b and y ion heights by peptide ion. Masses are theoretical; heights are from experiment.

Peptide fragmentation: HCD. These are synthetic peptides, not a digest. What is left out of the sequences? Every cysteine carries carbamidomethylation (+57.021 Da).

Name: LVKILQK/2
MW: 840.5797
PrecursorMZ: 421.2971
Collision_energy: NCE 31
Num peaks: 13
147.113 18 y1
213.160 18 b2
275.171 13 y2
315.221 25 y5++
341.255 4 b3
364.755 18 y6++
388.255 30 y3
454.339 11 b4
501.340 40 y4
567.423 5 b5
629.434 100 y5
695.481 2 b6
728.503 25 y6

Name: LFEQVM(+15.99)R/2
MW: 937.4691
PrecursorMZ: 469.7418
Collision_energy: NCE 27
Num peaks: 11
175.119 7 y1
261.160 34 b2
322.154 10 y2
339.666 2 y5++
390.202 4 b3
413.200 14 y6++
421.223 14 y3
518.261 1 b4
549.281 30 y4
678.324 100 y5
825.392 29 y6

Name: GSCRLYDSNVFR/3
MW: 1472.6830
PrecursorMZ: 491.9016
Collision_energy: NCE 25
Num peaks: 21
145.061 17 b2
175.119 13 y1
231.100 3 b4++
287.642 12 b5++
311.669 6 y5++
322.187 54 y2
369.174 15 b6++
421.256 53 y3
426.687 22 b7++
461.193 21 b4
470.203 5 b8++
527.225 7 b9++
535.299 47 y4
574.277 33 b5
585.307 14 y9++
622.331 56 y5
665.322 98 y10++
737.340 100 b6
852.367 21 b7
900.421 7 y7
1053.442 13 b9

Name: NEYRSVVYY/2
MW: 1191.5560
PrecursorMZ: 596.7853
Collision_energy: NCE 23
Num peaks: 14
182.081 36 y1
244.093 6 b2
345.145 73 y2
375.182 5 b6++
407.156 1 b3
424.717 11 b7++
444.213 3 y3
506.248 10 b8++
563.257 2 b4
749.358 16 b6
786.414 2 y6
848.426 100 b7
949.478 11 y7
1011.489 35 b8